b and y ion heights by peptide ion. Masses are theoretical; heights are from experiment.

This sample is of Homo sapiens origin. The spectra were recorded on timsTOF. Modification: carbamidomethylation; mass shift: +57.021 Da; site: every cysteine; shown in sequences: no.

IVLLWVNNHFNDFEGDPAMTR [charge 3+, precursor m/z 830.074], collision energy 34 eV
-----
213.16 : 56 [b2]
326.24 : 41 [b3]
439.33 : 34 [b4]
545.31 : 27 [b9^2+]
575.30 : 48 [y5]
625.41 : 74 [b5]
724.48 : 22 [b6]
733.38 : 75 [b12^2+]
747.35 : 63 [y7]
876.39 : 39 [y8]
882.87 : 63 [y15^2+]
899.95 : 64 [b15^2+]
932.41 : 100 [y16^2+]
1023.46 : 22 [y9]
1025.45 : 73 [y17^2+]
1081.99 : 57 [y18^2+]
1138.53 : 51 [y19^2+]
1188.07 : 23 [y20^2+]
-----

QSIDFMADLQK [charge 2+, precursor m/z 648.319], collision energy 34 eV
-----
503.28 : 53 [y4]
574.32 : 33 [y5]
705.36 : 100 [y6]
852.43 : 27 [y7]
967.46 : 30 [y8]
1080.54 : 32 [y9]
1167.57 : 63 [y10]
-----

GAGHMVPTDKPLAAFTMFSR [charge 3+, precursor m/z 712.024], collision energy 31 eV
-----
323.15 : 35 [b4]
409.22 : 13 [y3]
454.19 : 44 [b5]
497.74 : 47 [b10^2+]
540.26 : 38 [y4]
553.26 : 100 [b6]
570.80 : 60 [y10^2+]
602.81 : 36 [b12^2+]
634.84 : 35 [y11^2+]
638.33 : 33 [b13^2+]
641.31 : 34 [y5]
650.31 : 34 [b7]
673.85 : 36 [b14^2+]
692.36 : 32 [y12^2+]
742.88 : 30 [y13^2+]
747.38 : 17 [b15^2+]
751.36 : 18 [b8]
788.38 : 21 [y6]
791.41 : 31 [y14^2+]
840.94 : 70 [y15^2+]
859.41 : 22 [y7]
866.38 : 11 [b9]
906.46 : 25 [y16^2+]
930.45 : 8 [y8]
980.48 : 22 [b19^2+]
994.48 : 24 [b10]
1003.50 : 19 [y18^2+]
1043.53 : 21 [y9]
1140.59 : 25 [y10]
1383.71 : 14 [y12]
-----

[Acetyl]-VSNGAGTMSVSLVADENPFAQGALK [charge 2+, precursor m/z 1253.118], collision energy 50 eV
-----
260.20 : 58 [y2]
331.23 : 67 [y3]
388.26 : 84 [y4]
400.18 : 32 [b4]
471.22 : 60 [b5]
516.31 : 35 [y5]
528.24 : 40 [b6]
587.35 : 77 [y6]
629.29 : 38 [b7]
760.33 : 49 [b8]
831.47 : 48 [y8]
847.36 : 30 [b9]
945.52 : 40 [y9]
946.43 : 19 [b10]
1033.46 : 56 [b11]
1074.56 : 100 [y10]
1189.58 : 34 [y11]
1245.61 : 17 [b13]
1260.62 : 23 [y12]
1316.65 : 44 [b14]
1359.69 : 45 [y13]
1559.81 : 38 [y15]
1560.72 : 32 [b16]
1658.87 : 36 [y16]
-----

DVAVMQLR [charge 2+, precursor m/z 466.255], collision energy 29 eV
-----
215.10 : 18 [b2]
286.14 : 23 [b3]
288.20 : 16 [y2]
385.21 : 17 [b4]
416.26 : 24 [y3]
516.25 : 17 [b5]
547.30 : 100 [y4]
646.37 : 41 [y5]
717.41 : 96 [y6]
816.48 : 11 [y7]
-----

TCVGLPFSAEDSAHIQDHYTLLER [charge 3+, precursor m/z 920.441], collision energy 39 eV
-----
262.09 : 33 [b2]
361.15 : 21 [b3]
417.25 : 17 [y3]
418.18 : 49 [b4]
523.77 : 34 [y8^2+]
530.33 : 28 [y4]
531.26 : 62 [b5]
628.31 : 12 [b6]
631.38 : 24 [y5]
644.34 : 24 [y10^2+]
712.87 : 40 [y11^2+]
748.39 : 24 [y12^2+]
775.38 : 24 [b7]
791.90 : 20 [y13^2+]
794.44 : 21 [y6]
857.40 : 38 [b16^2+]
862.41 : 21 [b8]
913.94 : 10 [y15^2+]
914.91 : 26 [b17^2+]
931.50 : 22 [y7]
949.46 : 38 [y16^2+]
983.44 : 24 [b18^2+]
992.97 : 39 [y17^2+]
1046.53 : 22 [y8]
1062.49 : 19 [b10]
1066.51 : 21 [y18^2+]
1115.03 : 100 [y19^2+]
1115.50 : 18 [b20^2+]
1171.57 : 30 [y20^2+]
1174.59 : 19 [y9]
1200.08 : 18 [y21^2+]
1249.62 : 36 [y22^2+]
1287.67 : 14 [y10]
1495.77 : 7 [y12]
-----

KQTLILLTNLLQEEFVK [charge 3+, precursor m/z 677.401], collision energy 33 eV
-----
257.16 : 53 [b2]
326.17 : 53 [y5^2+]
349.23 : 56 [b6^2+]
393.25 : 36 [y3]
446.74 : 92 [y7^2+]
456.30 : 67 [b8^2+]
471.29 : 78 [b4]
522.29 : 43 [y4]
569.86 : 100 [b10^2+]
584.38 : 33 [b5]
610.83 : 23 [y10^2+]
651.33 : 22 [y5]
667.37 : 87 [y11^2+]
697.46 : 73 [b6]
779.39 : 77 [y6]
810.54 : 70 [b7]
892.48 : 74 [y7]
911.59 : 29 [b8]
1005.56 : 34 [y8]
1025.64 : 77 [b9]
1119.60 : 31 [y9]
1138.72 : 41 [b10]
1220.65 : 52 [y10]
-----